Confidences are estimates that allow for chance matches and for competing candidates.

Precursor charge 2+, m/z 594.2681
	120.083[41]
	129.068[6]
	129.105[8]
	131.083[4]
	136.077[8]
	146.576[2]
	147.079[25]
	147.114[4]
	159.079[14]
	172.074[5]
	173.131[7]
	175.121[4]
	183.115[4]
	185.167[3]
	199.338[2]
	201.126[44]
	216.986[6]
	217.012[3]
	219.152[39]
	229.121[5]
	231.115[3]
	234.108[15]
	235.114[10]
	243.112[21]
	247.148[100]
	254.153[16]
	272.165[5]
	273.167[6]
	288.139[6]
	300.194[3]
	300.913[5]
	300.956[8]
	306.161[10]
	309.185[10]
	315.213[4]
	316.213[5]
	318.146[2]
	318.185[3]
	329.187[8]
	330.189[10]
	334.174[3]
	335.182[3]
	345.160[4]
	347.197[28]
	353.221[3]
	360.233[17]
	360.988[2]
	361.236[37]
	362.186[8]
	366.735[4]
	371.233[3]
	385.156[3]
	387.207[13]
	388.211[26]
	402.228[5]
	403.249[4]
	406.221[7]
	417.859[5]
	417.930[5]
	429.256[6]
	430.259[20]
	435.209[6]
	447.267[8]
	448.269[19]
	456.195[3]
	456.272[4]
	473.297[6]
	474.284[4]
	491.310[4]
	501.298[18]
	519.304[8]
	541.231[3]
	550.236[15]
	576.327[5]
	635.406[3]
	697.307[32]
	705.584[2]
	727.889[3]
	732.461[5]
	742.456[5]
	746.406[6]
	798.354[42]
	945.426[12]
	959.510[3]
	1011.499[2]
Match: AGNFTFDEMR
Match confidence: 0.99
Could also be: nothing close
PTMs: none | Chemical formula: C51H74N14O17S | Mass error: +11.7 ppm | Intensity explained: 21% | Bonds covered: 8 of 9
Peaks accounted for:
798.35,y6
120.08,immonium F
697.31,y5
243.11,b3
550.24,y4
945.43,y7
306.16,y2
435.21,y3
129.07,b2
175.12,y1

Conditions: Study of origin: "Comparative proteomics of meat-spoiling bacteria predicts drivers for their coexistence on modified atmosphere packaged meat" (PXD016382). Sample conditions: material: bacterial cells; medium: meat simulation medium; time: exponential growth phase. Enzyme: trypsin. Acquisition: HCD on Q Exactive HF-X.